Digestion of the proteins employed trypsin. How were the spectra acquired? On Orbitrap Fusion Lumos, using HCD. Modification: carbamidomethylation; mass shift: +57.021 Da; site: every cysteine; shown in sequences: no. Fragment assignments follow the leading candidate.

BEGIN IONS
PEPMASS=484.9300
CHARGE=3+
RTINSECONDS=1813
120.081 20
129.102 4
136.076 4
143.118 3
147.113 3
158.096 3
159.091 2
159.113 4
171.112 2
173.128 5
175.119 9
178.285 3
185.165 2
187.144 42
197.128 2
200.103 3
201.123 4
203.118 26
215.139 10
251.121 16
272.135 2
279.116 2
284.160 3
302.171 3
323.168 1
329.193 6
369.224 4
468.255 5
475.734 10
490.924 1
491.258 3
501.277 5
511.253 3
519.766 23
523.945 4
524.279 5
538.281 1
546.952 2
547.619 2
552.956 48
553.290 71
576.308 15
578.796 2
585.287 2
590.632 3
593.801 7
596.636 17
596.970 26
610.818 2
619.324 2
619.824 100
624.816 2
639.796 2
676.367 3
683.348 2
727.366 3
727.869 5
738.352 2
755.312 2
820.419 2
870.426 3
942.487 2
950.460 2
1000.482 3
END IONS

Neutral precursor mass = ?
The calculation (m/z − 1.00728) × 3 returns 1451.768 Da.

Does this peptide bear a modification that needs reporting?
No, none.

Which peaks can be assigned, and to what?
175.119,y1 +R
369.224,y3 +PP
519.766,y9++
576.308,y10++ +I
619.824,y11++ +S
676.367,y12++ +L
215.139,b2 +TL
302.171,b3 +S
950.460,y8-NH3
475.734,y8-NH3++
511.253,y9-NH3++
610.818,y11-H2O++
197.128,b2-H2O
284.160,b3-H2O
187.144,a2
173.128,LS-CO internal
201.123,LS internal

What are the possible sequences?
TLSIAPGQCRPPR
ID confidence: confident, 99%

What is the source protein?
Fibronectin type III domain-containing protein 3B (FNDC3B, Q53EP0), residues 666 to 678.

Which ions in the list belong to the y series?
y1, y3, y9, y10, y11 and y12.

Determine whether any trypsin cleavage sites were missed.
Count: 0.